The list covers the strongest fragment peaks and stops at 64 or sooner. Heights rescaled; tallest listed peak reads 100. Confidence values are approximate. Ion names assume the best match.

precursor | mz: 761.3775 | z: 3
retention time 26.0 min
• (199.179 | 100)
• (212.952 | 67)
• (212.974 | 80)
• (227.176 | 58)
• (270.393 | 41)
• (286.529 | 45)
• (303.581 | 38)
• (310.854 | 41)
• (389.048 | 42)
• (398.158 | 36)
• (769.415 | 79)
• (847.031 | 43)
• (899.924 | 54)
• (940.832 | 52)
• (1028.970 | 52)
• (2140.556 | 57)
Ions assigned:
199.179 a2+
769.415 y7+
227.176 b2+
899.924 y16++
Proposed sequence: ILEQEEEEEQAGKPGEPNKK
Probability: 0.60
Other contenders: other (confidence 0.40)
Neutral mass: 2281.111 Da

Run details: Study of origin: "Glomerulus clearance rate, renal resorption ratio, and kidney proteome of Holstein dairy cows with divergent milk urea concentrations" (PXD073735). The sample originates from Bos taurus. Recorded for this sample: strain: German Holstein; material: kidney cortex and medulla; medium: total mixed ration, 15% crude protein. Proteolytic enzyme: trypsin. Instrument = Q Exactive HF.